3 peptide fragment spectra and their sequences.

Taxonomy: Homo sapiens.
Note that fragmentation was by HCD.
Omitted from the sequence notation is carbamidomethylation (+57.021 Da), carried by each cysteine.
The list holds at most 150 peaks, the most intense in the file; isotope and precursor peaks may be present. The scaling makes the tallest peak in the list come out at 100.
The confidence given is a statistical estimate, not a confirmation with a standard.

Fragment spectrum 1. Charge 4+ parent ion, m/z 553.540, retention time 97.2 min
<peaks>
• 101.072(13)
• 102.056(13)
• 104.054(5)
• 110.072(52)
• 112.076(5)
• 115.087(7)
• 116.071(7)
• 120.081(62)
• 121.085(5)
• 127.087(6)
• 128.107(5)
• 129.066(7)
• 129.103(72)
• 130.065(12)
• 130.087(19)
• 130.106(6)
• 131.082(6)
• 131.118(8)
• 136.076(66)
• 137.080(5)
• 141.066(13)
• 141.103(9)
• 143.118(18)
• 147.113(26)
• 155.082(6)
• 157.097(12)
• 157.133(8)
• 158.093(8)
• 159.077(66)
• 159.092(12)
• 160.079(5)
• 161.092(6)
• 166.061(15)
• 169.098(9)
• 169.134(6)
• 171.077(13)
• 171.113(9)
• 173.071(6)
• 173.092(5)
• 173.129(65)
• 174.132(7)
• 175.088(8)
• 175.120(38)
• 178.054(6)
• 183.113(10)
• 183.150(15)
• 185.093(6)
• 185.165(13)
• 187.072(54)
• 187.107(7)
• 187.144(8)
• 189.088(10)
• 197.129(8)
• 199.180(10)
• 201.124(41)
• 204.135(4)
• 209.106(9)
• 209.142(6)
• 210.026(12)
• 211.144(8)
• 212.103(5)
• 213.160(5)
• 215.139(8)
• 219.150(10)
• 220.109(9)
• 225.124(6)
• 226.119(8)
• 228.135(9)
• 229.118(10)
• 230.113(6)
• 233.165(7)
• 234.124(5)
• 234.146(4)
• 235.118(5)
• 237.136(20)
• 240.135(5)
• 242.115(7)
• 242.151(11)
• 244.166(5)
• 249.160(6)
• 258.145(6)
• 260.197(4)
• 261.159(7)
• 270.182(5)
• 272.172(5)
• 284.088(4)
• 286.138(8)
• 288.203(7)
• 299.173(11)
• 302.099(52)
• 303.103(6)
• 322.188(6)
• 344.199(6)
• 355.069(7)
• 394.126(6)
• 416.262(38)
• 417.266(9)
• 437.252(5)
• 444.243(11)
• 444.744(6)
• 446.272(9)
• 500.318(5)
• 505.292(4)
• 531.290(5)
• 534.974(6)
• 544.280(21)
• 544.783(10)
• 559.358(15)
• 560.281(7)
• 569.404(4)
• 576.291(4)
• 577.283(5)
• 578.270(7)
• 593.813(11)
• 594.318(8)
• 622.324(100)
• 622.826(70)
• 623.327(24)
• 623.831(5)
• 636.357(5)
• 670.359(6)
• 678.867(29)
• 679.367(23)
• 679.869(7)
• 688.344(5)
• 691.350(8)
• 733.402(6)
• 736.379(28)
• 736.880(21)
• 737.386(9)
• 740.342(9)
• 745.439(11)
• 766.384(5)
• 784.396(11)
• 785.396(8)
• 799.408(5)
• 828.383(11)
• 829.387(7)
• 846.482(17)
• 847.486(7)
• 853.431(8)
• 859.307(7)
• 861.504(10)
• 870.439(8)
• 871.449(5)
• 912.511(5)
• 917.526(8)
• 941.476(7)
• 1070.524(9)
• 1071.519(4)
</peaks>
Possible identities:
1. AVVQRDADIGVAEAERDAGIR: 0.99
Mods: none; From protein: Flotillin-2 (FLOT2, Q14254); Residues: 173-193
Matched peaks: Imm-Q at 101.072, Imm-E at 102.056, a2 at 143.118, y1-17 at 158.093, b2 at 171.113, y1 at 175.120, internal GVA at 228.135, internal AGI at 242.151, b3 at 270.182, internal DIG at 286.138, y2 at 288.203, internal DAD at 302.099, internal DAD+i at 303.103, y6^2 at 344.199, y4 at 416.262, y4+i at 417.266, y8^2 at 444.243, y8^2+i at 444.744, y5 at 531.290, y10^2 at 544.280, y10^2+i at 544.783, y11^2 at 593.813, y11^2+i at 594.318, y12^2 at 622.324, y12^2+i at 622.826, y12^2+2i at 623.327, y12^2+3i at 623.831, y6-17 at 670.359, y13^2 at 678.867, y13^2+i at 679.367, y13^2+2i at 679.869, y14^2 at 736.379, y14^2+i at 736.880, y14^2+2i at 737.386, y7-17 at 799.408, y8-17 at 870.439, y8-17+i at 871.449, y10-17 at 1070.524, y10-17+i at 1071.519

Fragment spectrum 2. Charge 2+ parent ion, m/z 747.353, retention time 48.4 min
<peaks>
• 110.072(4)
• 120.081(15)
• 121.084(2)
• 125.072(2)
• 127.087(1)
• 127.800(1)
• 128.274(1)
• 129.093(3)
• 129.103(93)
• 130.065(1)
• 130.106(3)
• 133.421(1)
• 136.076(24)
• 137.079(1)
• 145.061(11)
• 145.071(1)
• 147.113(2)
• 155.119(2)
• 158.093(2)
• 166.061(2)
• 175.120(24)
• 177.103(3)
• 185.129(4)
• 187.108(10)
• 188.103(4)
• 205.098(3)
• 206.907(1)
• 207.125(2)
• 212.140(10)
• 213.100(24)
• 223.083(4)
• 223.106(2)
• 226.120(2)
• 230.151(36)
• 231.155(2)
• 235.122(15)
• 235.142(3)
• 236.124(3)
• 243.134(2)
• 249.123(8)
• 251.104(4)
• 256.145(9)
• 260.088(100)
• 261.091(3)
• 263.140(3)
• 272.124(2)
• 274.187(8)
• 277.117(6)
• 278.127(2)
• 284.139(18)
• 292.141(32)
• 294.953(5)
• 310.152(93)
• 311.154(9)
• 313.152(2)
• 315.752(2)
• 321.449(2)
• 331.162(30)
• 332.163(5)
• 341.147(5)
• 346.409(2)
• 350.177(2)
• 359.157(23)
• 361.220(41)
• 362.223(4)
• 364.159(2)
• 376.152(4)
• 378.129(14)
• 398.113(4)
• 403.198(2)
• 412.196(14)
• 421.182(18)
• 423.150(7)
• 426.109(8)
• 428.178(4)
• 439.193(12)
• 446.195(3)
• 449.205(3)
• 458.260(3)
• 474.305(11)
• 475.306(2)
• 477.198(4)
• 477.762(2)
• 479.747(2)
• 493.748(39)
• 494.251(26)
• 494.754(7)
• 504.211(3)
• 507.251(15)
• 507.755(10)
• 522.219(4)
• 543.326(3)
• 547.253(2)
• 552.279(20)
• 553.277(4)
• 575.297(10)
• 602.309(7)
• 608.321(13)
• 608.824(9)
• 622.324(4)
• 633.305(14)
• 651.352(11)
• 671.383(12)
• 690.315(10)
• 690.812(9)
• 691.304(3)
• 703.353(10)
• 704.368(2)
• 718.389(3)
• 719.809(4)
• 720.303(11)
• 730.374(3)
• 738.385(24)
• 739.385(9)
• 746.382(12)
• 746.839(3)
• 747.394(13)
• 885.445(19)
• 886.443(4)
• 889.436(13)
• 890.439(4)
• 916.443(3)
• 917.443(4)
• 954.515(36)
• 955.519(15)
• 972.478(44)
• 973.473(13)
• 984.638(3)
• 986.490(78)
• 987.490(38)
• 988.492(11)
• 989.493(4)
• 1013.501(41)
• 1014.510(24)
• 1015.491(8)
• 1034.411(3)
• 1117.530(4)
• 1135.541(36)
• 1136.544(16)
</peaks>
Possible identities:
1. SGDVYSFSVLEPHG: 0.99
Mods: none; From protein: tRNA (guanine-N(7)-)-methyltransferase non-catalytic subunit WDR4 (WDR4, P57081); Residues: 123-136
Matched peaks: Imm-H at 110.072, Imm-F at 120.081, Imm-F+i at 121.084, Imm-Y at 136.076, Imm-Y+i at 137.079, b2 at 145.061, y2 at 213.100, b3 at 260.088, b3+i at 261.091, internal GDV at 272.124, y3-18 at 292.141, y3 at 310.152, y3+i at 311.154, a4 at 331.162, a4+i at 332.163, b4-18 at 341.147, b4 at 359.157, y4-18 at 421.182, y4 at 439.193, b5-18 at 504.211, b5 at 522.219, y5 at 552.279, y5+i at 553.277, y6 at 651.352, y7 at 738.385, y7+i at 739.385, y8 at 885.445, y8+i at 886.443, y9 at 972.478, y9+i at 973.473, y10-18 at 1117.530, y10 at 1135.541, y10+i at 1136.544

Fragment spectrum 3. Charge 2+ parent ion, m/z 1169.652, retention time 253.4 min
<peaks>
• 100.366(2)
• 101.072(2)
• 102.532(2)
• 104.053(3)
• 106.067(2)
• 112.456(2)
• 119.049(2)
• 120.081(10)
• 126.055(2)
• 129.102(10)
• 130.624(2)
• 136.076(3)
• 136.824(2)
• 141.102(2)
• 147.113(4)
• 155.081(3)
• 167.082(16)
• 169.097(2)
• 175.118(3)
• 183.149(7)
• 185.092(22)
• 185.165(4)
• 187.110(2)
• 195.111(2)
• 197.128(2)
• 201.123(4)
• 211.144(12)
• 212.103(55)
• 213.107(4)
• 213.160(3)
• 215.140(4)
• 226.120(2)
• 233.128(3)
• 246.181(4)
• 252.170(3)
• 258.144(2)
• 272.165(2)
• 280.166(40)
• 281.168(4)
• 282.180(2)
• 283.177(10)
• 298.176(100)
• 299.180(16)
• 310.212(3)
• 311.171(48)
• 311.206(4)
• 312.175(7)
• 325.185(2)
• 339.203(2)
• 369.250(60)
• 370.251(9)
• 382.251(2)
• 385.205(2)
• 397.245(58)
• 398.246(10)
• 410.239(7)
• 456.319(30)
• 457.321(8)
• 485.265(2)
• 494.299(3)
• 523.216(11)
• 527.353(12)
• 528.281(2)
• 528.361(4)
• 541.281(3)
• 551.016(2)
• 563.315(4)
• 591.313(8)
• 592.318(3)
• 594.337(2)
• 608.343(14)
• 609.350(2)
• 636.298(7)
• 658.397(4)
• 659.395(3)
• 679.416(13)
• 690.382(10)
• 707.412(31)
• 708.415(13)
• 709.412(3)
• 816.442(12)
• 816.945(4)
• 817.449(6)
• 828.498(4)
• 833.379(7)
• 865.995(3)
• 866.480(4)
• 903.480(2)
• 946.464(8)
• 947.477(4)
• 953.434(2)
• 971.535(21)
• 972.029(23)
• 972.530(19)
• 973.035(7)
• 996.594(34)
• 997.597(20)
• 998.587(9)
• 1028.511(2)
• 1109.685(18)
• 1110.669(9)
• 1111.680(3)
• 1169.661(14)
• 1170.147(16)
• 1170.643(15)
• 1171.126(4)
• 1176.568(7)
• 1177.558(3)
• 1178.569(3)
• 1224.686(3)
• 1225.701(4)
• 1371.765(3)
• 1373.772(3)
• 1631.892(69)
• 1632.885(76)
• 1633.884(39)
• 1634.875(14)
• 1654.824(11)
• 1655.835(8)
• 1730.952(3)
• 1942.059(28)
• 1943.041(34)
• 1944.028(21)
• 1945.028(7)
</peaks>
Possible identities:
1. PSLVPNVPYFDLPAGLMAPLVK: 0.99
Mods: none; From protein: Calcium homeostasis endoplasmic reticulum protein (CHERP, Q8IWX8); Residues: 639-660
Matched peaks: Imm-M at 104.053, Imm-F at 120.081, y1-18 at 129.102, Imm-Y at 136.076, internal PA-28 at 141.102, y1 at 147.113, b2-18 at 167.082, internal PA at 169.097, internal LP-28 at 183.149, b2 at 185.092, internal LV-28 at 185.165, internal VP at 197.128, internal SL at 201.123, internal LP at 211.144, internal PN at 212.103, internal PN+i at 213.107, internal LV at 213.160, internal PAG at 226.120, y2 at 246.181, b3-18 at 280.166, b3-18+i at 281.168, internal LPA at 282.180, b3 at 298.176, b3+i at 299.180, internal LVP at 310.212, internal VPN at 311.171, internal VPN+i at 312.175, internal LPAG at 339.203, a4 at 369.250, a4+i at 370.251, b4 at 397.245, b4+i at 398.246, internal VPNV at 410.239, y4 at 456.319, y4+i at 457.321, b5 at 494.299, internal PYFD at 523.216, y5 at 527.353, y5+i at 528.361, internal PAGLMA at 541.281, b6-17 at 591.313, b6-17+i at 592.318, b6 at 608.343, b6+i at 609.350, y6 at 658.397, y6+i at 659.395, a7 at 679.416, b7-17 at 690.382, b7 at 707.412, b7+i at 708.415, b7+2i at 709.412, y15^2 at 816.442, y15^2+i at 816.945, y15^2+2i at 817.449, y8 at 828.498, y16^2 at 865.995, y18^2 at 971.535, y18^2+i at 972.029, y18^2+2i at 972.530, y18^2+3i at 973.035, y10 at 996.594, y10+i at 997.597, y11 at 1109.685, y13 at 1371.765, y15 at 1631.892, y15+i at 1632.885, y15+2i at 1633.884, y15+3i at 1634.875, y16 at 1730.952, y18 at 1942.059